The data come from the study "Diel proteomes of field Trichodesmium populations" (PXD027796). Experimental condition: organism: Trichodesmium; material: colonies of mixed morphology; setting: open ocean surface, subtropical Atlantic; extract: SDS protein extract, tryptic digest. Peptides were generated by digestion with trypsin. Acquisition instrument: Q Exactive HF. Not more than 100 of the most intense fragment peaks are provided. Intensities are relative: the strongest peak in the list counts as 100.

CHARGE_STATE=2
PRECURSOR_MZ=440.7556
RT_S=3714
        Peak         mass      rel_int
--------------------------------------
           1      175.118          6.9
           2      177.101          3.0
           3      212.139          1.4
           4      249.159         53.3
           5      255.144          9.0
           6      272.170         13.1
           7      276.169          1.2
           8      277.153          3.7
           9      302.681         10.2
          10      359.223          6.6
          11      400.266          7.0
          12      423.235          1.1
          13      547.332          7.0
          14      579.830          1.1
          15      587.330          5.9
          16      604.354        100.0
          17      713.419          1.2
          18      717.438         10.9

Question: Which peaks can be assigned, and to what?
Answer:
175.118,y1
272.170,y2
400.266,y3
547.332,y4
604.354,y5
302.681,y5²⁺
717.438,y6
359.223,y6²⁺
277.153,b2
255.144,y2-NH3
587.330,y5-NH3
249.159,a2
276.169,internal FK

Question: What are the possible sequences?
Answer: YIGFKPR
Estimated confidence: 99%

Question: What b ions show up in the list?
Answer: b2.